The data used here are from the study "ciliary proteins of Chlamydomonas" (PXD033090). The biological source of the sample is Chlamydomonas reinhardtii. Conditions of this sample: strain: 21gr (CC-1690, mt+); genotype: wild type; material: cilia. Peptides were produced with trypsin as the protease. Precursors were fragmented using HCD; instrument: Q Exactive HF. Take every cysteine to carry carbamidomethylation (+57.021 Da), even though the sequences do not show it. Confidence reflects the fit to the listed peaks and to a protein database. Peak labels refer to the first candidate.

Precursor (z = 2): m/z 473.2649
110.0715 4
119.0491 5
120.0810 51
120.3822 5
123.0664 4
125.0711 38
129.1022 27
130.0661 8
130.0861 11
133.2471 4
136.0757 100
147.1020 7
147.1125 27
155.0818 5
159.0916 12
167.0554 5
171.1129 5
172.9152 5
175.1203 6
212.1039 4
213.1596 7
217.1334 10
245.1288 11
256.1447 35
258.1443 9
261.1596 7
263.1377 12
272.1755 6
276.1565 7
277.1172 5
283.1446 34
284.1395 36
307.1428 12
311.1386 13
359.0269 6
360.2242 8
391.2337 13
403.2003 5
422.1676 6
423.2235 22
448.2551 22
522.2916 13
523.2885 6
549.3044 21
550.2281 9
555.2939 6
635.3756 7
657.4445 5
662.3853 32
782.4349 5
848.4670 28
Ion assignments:
mz,ion
120.0810,imm F
129.1022,y(1)-H2O
130.0861,y(1)-NH3
147.1125,y(1)
159.0916,imm W
256.1447,a(2)
284.1395,b(2)
391.2337,y(3)
403.2003,internal TGPF
448.2551,y(4)
549.3044,y(5)
555.2939,b(5)
662.3853,y(6)
848.4670,y(7)
Peptide candidates: {"PWLTGPFK": 0.99}
Molecular formula: C48H68N10O10
Precursor mass error: +3.4 ppm
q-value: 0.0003
Source protein: Uncharacterized protein (CHLRE_03g201200v5, A0A2K3DZF1)
Location: 341-348
Residues whose order the peaks leave open: P6-F7